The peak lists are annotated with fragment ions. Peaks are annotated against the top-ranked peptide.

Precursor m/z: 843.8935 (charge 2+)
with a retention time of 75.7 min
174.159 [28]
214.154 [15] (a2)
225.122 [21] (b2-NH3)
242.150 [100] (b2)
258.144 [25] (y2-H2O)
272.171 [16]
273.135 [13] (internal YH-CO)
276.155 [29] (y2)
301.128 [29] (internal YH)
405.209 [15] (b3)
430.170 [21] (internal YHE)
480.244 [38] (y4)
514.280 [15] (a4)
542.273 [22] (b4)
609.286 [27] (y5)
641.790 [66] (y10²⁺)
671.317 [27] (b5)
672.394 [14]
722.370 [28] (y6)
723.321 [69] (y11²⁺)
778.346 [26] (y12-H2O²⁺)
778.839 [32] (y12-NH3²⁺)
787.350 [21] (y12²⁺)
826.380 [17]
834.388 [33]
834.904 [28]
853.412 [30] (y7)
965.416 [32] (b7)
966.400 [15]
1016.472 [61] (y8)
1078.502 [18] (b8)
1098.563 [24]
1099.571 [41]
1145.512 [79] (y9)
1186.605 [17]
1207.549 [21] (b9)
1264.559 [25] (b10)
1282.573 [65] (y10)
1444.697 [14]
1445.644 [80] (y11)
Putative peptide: IQYHEYMLEGFEK (99%)
Elemental formula: C78H111N17O23S; Precursor mass error: -2.1 ppm; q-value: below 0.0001; Residues whose order the peaks leave open: E12-K13

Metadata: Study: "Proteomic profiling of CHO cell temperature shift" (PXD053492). The specimen is from Cricetulus griseus. Experimental condition: strain: CHO-K1 (monoclonal antibody producing); material: cells; medium: SFM-II; treatment: temperature shift to 31 °C. The digest was prepared with trypsin. Measured on Orbitrap Eclipse (HCD).